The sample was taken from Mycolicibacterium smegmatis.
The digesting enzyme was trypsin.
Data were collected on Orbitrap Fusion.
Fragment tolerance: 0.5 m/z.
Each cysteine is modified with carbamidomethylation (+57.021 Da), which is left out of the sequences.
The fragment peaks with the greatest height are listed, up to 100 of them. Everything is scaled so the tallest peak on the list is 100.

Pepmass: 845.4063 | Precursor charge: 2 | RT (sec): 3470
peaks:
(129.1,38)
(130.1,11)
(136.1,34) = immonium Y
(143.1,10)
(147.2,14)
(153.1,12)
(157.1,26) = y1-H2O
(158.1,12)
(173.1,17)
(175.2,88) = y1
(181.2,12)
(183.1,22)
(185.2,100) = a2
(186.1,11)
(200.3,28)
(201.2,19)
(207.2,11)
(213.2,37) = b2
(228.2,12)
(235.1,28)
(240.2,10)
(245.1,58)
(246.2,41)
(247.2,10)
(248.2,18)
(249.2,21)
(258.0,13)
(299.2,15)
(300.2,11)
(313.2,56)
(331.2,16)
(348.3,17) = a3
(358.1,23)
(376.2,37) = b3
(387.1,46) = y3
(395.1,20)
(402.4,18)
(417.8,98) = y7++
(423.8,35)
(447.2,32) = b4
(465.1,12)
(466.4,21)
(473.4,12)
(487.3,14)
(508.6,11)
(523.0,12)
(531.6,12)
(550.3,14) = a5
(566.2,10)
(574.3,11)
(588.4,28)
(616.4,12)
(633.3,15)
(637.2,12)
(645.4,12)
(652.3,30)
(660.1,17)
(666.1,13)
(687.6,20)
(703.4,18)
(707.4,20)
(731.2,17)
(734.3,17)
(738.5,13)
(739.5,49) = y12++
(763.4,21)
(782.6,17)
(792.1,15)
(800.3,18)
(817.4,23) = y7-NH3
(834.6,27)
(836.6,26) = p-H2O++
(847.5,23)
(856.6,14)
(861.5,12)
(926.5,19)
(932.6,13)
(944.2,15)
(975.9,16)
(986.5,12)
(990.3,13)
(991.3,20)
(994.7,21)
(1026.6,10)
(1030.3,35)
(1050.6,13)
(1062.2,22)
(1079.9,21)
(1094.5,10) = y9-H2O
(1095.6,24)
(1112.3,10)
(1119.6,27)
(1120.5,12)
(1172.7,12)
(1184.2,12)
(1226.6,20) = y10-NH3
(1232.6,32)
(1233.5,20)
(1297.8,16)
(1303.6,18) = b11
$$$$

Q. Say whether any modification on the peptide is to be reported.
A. None.

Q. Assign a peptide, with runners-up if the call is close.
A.
1. VLYAMYDSGFRPDR (confidence 99%)